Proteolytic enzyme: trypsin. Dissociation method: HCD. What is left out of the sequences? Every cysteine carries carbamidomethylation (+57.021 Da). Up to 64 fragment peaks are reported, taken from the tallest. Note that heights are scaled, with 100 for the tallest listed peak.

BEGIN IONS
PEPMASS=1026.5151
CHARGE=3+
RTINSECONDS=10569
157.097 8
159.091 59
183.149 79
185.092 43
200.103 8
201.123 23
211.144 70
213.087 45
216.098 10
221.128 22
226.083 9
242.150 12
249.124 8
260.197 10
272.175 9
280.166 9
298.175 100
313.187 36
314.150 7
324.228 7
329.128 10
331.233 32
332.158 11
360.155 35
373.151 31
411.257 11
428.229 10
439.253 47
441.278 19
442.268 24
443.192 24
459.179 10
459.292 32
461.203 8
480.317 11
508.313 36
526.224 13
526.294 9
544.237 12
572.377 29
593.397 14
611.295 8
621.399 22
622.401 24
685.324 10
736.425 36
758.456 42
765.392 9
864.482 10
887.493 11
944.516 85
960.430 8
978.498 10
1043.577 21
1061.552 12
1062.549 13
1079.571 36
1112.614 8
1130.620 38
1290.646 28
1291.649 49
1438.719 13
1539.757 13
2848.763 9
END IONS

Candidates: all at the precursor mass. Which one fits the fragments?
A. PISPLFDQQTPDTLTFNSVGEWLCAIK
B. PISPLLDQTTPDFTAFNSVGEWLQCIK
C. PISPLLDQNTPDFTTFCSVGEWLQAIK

C, i.e. PISPLLDQNTPDFTTFCSVGEWLQAIK. b and y ions matched: 5 for A, 7 for B and 20 for C.

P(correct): 0.99
Peak identities: {"y2": 260.197, "y3": 331.233, "y4": 459.292, "y5": 572.377, "y6": 758.456, "y7": 887.493, "y8": 944.516, "y9": 1043.577, "y10": 1130.620, "y11": 1290.646, "b2": 211.144, "b3": 298.175, "b5": 508.313, "b6": 621.399, "b7": 736.425, "b8": 864.482, "b10": 1079.571, "b12": 1291.649, "b13": 1438.719, "b14": 1539.757, "y4-H2O": 441.278, "y4-NH3": 442.268, "y10-H2O": 1112.614, "b3-H2O": 280.166, "b10-H2O": 1061.552, "b10-NH3": 1062.549, "a2": 183.149, "a5": 480.317, "a6": 593.397, "internal VG": 157.097, "internal SP": 185.092, "internal QA": 200.103, "internal IS": 201.123, "internal PD": 213.087, "internal NT": 216.098, "internal FT-CO": 221.128, "internal LQ": 242.150, "internal FT": 249.124, "internal LQA": 313.187, "internal PLL": 324.228, "internal PDF": 360.155, "internal GEW": 373.151, "internal ISPL": 411.257, "internal WLQ": 428.229, "internal PLLD": 439.253, "internal DQNT": 459.179, "internal TPDF": 461.203, "imm. W": 159.091}